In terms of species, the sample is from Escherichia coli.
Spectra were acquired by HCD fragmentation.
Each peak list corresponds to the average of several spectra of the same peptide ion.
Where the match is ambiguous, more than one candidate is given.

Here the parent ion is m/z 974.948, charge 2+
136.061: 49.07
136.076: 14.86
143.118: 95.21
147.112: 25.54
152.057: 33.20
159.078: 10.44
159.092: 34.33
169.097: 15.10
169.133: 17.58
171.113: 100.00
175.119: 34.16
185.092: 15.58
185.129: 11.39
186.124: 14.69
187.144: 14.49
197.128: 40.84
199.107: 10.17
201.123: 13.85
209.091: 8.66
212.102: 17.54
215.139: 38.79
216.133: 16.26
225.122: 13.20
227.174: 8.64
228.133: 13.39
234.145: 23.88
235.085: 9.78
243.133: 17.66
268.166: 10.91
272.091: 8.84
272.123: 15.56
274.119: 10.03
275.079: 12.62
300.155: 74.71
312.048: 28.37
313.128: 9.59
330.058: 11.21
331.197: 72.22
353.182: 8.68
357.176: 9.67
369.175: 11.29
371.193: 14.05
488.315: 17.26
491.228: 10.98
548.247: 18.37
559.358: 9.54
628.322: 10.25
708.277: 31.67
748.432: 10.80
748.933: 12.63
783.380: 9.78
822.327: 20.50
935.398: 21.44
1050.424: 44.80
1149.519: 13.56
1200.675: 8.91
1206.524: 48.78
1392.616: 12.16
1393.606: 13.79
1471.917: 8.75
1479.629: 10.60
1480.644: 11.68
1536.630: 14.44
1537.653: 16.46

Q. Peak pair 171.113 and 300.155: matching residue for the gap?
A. The distance between the peaks is 129.042, which fits the residue mass of glutamate (E), 129.043.

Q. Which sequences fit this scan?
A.
* AVELGSWGVDLNC[+57.0215]GC[+57.0215]PSK - 99%

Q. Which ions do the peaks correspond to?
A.
- 143.118: a2
- 147.112: y1
- 159.092: imm(W)
- 171.113: b2
- 185.092: int PS
- 215.139: int EL-CO
- 216.133: y2-H2O
- 225.122: int EL-H2O
- 228.133: int LN
- 234.145: y2
- 243.133: int EL
- 272.123: int GVD
- 274.119: int SW
- 275.079: int NC[+57.0215]
- 300.155: b3
- 331.197: y3
- 491.228: y4
- 548.247: y5
- 708.277: y6
- 822.327: y7
- 935.398: y8
- 1050.424: y9
- 1206.524: y11
- 1392.616: y12
- 1393.606: y12 isotope
- 1479.629: y13
- 1480.644: y13 isotope

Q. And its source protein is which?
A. tRNA-dihydrouridine(16) synthase (dusC, P33371), residues 84 to 101.